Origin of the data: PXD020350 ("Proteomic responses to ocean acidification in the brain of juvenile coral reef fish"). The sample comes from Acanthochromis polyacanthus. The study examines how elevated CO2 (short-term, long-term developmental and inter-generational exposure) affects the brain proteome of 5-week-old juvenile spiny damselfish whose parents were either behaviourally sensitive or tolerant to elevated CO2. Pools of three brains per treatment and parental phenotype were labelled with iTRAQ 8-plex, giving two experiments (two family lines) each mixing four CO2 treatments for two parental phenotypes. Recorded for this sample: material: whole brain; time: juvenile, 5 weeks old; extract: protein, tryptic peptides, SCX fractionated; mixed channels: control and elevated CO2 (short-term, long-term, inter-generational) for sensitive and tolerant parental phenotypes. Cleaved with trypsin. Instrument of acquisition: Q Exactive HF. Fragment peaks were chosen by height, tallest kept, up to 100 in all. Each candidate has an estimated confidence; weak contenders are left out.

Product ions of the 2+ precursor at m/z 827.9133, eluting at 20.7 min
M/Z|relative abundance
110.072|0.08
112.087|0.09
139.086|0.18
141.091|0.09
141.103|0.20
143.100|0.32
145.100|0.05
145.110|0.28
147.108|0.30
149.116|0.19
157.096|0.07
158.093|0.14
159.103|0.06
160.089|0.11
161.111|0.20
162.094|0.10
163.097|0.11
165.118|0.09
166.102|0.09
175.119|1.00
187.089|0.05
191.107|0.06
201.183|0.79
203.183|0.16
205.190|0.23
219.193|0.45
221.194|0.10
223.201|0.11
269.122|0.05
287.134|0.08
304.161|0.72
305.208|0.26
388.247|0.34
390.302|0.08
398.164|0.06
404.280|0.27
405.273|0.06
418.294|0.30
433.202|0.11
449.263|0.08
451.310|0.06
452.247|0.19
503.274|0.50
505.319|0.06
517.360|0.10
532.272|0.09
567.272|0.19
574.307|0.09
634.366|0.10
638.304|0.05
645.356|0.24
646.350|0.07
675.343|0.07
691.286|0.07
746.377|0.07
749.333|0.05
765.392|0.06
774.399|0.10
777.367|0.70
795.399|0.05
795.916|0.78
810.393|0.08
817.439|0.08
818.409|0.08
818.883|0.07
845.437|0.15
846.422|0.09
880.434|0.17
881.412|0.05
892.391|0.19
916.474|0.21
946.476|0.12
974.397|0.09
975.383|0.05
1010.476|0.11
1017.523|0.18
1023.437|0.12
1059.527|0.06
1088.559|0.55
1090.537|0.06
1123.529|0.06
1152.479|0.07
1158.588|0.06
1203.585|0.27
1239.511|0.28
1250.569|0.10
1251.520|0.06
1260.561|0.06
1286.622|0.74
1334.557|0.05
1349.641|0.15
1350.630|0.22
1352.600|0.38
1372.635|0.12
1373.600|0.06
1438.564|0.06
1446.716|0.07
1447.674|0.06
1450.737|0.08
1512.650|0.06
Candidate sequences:
* (itraq8)-M(ox)DATAAELVEER 0.99
Molecular formula: C61[13C]7H115N18[15N]O26S
Calculated monoisotopic mass: 1653.8187 Da
Mass error: -4.0 ppm
Share of listed intensity explained: 35%
Bond coverage: 11 of 11
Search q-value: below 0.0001
Precursor neutral mass: 1653.812 Da
Stretches of unproven order: none
Labelled peaks: {"imm. R-NH3": 112.09, "y1-NH3+": 158.09, "y1+": 175.12, "y2-NH3+": 287.13, "y2+": 304.16, "y3+": 433.20, "b1+": 452.25, "b2-CH4SO+": 503.27, "y4+": 532.27, "b2+": 567.27, "y5+": 645.36, "y6+": 774.40, "p-CH4SO++": 795.92, "b5+": 810.39, "b6-CH4SO+": 817.44, "y7+": 845.44, "y8+": 916.47, "b7-CH4SO+": 946.48, "b7+": 1010.48, "y9+": 1017.52, "y10+": 1088.56, "y11+": 1203.59}